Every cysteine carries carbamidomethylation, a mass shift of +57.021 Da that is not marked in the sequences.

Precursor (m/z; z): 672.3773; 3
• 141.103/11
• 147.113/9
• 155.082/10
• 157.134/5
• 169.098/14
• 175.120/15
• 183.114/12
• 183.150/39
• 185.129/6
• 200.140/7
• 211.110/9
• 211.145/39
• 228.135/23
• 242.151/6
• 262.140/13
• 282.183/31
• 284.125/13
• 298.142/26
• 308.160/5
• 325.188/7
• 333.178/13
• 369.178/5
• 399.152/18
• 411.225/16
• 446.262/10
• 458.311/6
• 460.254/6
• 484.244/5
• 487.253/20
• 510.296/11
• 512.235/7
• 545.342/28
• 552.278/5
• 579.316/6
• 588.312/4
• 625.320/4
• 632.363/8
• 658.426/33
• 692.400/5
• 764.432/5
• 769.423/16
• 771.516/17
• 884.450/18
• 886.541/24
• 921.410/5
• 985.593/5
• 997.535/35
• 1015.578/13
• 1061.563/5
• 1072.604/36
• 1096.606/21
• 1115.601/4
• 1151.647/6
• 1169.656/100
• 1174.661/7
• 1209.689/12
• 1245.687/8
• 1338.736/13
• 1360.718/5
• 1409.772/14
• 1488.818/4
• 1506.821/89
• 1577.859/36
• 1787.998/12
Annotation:
| m/z | ion |
|---|---|
| 147.113 | y1 |
| 262.140 | y2 |
| 333.178 | y3 |
| 446.262 | y4 |
| 632.363 | y6 |
| 769.423 | y7 |
| 884.450 | y8 |
| 997.535 | y9 |
| 1096.606 | y10 |
| 1209.689 | y11 |
| 1338.736 | y12 |
| 1409.772 | y13 |
| 1506.821 | y14 |
| 1577.859 | y15 |
| 1787.998 | y17 |
| 228.135 | b2 |
| 325.188 | b3 |
| 1488.818 | y14-H2O |
| 211.110 | b2-NH3 |
| 308.160 | b3-NH3 |
| 200.140 | a2 |
| 282.183 | internal PLA |
| 298.142 | internal PAE |
| 369.178 | internal APAE |
| 411.225 | internal PAEL |
| 510.296 | internal PAELV |
| 579.316 | internal PLAPAE |
Sequence: INPLAPAELVIDHSVIADK
Conf.: confident, 99%
Mods: none | Elemental formula: C91H151N23O28 | Precursor error: +0.1 ppm | Intensity explained: 46% | Bonds covered: 16 of 18 | From protein: Aconitate hydratase (acnA, A0ABY3YWV9) | Taxon: Streptomyces rimosus | Precursor neutral mass: 2014.110 Da | Order taken from the database: I1-N2, S14-V15

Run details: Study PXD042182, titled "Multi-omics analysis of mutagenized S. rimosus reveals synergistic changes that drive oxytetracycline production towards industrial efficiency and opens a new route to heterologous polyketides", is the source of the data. The sample comes from Streptomyces rimosus subsp. rimosus. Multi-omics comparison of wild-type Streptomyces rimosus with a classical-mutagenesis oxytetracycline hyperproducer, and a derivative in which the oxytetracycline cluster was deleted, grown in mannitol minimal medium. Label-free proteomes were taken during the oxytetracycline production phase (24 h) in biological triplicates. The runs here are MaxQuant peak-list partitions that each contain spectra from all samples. Recorded for this sample: material: cells. Digestion protease: trypsin. The experiment used Q Exactive HF as its mass spectrometer. Processing: isotope clusters collapsed and converted to charge 1; other peaks left as measured.